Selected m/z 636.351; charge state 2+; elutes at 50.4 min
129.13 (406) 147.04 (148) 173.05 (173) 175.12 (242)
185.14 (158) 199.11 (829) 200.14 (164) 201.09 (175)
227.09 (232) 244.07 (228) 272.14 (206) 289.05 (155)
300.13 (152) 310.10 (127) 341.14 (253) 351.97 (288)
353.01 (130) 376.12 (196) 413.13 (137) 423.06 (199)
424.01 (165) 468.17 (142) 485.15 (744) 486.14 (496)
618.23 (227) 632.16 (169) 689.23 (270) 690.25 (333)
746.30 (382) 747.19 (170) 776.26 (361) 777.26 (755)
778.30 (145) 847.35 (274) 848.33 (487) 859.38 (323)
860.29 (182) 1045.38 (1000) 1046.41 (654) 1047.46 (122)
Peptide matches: {"LIGEIQEISNR": "99%"}
Modified residues: none; Share of listed intensity explained: 42%; Bonds covered: 7 of 10; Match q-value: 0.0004; Order not shown by the fragments: G3-E4, E7-I8
Ion assignments: 1045.38 [y9]; 199.11 [a2]; 1046.41 [y9 iso1]; 746.30 [y6]; 859.38 [y7]; 175.12 [y1]; 227.09 [b2]; 618.23 [y5]; 272.14 [y2-NH3]; 376.12 [y3]; 860.29 [y7 iso1]; 747.19 [y6 iso1]; 289.05 [y2]; 413.13 [b4]; 310.10 [y5(2+)]

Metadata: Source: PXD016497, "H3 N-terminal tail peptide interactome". Sample organism: Xenopus laevis. Conditions of this sample: material: egg extract; extract: biotinylated H3.3 N-terminal tail peptide pull-down, streptavidin beads. Digestion enzyme: trypsin. Acquisition: HCD on Orbitrap Fusion. Fragments were measured at unit resolution, so match them within 0.5 m/z.